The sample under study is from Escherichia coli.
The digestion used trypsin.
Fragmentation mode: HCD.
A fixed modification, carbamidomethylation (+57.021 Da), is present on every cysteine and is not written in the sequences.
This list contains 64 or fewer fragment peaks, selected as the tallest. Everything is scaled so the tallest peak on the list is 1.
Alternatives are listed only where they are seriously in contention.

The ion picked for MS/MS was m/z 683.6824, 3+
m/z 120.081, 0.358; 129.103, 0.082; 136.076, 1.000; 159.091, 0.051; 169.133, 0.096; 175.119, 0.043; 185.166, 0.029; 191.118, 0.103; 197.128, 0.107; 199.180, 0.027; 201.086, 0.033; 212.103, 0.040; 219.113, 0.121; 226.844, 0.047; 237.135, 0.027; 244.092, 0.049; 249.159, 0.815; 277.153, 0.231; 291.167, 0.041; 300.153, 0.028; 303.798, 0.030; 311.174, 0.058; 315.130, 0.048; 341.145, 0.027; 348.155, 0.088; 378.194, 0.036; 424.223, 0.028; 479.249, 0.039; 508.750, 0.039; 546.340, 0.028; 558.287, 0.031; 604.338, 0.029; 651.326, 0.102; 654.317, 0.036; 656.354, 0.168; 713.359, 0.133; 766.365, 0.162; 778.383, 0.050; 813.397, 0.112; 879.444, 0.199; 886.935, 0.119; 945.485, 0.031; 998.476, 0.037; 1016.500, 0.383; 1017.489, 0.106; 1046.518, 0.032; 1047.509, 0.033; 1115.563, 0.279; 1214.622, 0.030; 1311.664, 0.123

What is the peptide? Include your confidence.
YLFAENPVVHLDTATSGSK
Certainty: 99%
Runners-up: none close

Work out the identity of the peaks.
291.167 = y3 +GSK; 378.194 = y4 +S; 479.249 = y5 +T; 651.326 = y7 +TA; 766.365 = y8 +D; 879.444 = y9 +L; 1016.500 = y10 +H; 508.750 = y10 2+; 1115.563 = y11 +V; 558.287 = y11 2+; 1214.622 = y12 +V; 656.354 = y13 2+ +P; 713.359 = y14 2+ +N; 813.397 = y16 2+ +AE; 886.935 = y17 2+ +F; 277.153 = b2 +YL; 424.223 = b3 +F; 129.103 = y1-H2O; 998.476 = y10-H2O; 249.159 = a2; 169.133 = internal PV-CO; 191.118 = internal FA-CO; 197.128 = internal PV; 201.086 = internal AE; 212.103 = internal NP; 219.113 = internal FA; 237.135 = internal VH; 244.092 = internal EN; 315.130 = internal AEN; 341.145 = internal ENP; 348.155 = internal FAE; 546.340 = internal PVVHL; 120.081 = immonium F; 136.076 = immonium Y

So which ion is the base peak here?
m/z 136.076 is assigned as immonium Y, that is, the immonium ion of tyrosine.

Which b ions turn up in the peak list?
b2 and b3.